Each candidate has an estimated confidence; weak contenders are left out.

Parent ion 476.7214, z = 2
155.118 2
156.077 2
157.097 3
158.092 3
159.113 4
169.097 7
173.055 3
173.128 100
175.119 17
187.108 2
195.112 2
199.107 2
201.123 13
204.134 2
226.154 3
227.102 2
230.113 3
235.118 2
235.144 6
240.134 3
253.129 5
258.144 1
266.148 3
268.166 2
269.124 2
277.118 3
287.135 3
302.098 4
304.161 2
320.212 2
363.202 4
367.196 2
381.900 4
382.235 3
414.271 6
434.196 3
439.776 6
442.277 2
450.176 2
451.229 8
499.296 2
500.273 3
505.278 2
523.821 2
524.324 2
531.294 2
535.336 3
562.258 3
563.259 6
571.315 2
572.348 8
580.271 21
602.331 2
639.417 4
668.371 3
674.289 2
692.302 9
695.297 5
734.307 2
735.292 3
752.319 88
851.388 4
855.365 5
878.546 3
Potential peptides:
1. TVGDEFER, probability 99%
Mods: none; Mass error: -1.6 ppm; Matched intensity: 67%; Bond coverage: 7 of 7; Precursor neutral mass: 951.428 Da
Peak identities:
m/z 157.097: internal VG
m/z 158.092: y1-NH3
m/z 173.055: internal GD
m/z 173.128: a2
m/z 175.119: y1
m/z 201.123: b2
m/z 240.134: b3-H2O
m/z 258.144: b3
m/z 277.118: internal EF
m/z 287.135: y2-NH3
m/z 302.098: internal GDE
m/z 304.161: y2
m/z 451.229: y3
m/z 562.258: y4-H2O
m/z 580.271: y4
m/z 695.297: y5
m/z 734.307: y6-H2O
m/z 735.292: y6-NH3
m/z 752.319: y6
m/z 851.388: y7
Another precursor seems to contribute: VYELC(+57.02)DR (2+, m/z 477.72): y3 450.176, y4 563.259, y5 692.302, y6 855.365

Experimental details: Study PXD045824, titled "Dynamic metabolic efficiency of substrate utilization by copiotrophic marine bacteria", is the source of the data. Species in the dataset: Alteromonas macleodii and Ruegeria pomeroyi DSS-3. Recorded for this sample: strain: DSS-3; material: cells; medium: acetate. Protease used: trypsin. Spectra from Orbitrap Fusion.